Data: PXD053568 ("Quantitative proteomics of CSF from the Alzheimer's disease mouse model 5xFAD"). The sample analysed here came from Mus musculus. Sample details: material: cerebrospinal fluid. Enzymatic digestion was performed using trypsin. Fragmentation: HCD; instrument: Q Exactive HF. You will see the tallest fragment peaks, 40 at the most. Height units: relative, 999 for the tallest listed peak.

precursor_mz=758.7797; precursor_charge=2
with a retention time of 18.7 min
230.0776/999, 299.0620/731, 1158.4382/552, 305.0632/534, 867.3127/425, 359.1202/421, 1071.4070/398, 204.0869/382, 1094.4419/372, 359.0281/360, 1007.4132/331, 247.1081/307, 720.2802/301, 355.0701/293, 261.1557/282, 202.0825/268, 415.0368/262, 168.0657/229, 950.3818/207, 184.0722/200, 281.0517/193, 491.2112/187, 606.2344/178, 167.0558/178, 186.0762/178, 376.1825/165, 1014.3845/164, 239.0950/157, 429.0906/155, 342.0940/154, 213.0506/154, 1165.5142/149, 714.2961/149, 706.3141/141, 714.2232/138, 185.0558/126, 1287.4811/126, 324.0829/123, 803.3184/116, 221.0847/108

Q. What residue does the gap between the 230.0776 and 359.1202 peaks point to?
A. Gap 129.0426: glutamate (E), residue mass 129.0426.

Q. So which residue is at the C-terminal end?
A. Lysine, symbol K.

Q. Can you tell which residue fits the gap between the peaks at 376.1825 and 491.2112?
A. Between the peaks lies a gap of 115.0287, matching aspartate (D), for which the residue mass is 115.0269.

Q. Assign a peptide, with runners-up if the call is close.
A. NDESGFM[+15.9949]NDDDNK - 99%

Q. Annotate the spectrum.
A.
  230.0776 b2
  1158.4382 y10
  867.3127 y7
  359.1202 b3
  1071.4070 y9
  1094.4419 y10-CH4SO
  1007.4132 y9-CH4SO
  720.2802 y6
  261.1557 y2
  202.0825 a2
  950.3818 y8-CH4SO
  491.2112 y4
  606.2344 y5
  376.1825 y3
  1014.3845 y8
  342.0940 b3-NH3
  213.0506 b2-NH3
  1287.4811 y11
  803.3184 y7-CH4SO

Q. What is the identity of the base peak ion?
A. Peak at m/z 230.0776, assigned b2: the first 2 residues (ND), charge 1+.

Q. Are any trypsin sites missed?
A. No site was missed.

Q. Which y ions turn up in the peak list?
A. y2, y3, y4, y5, y6, y7, y8, y9, y10 and y11.

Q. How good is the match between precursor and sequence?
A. +1.9 ppm, based on a calculated m/z of 758.7783.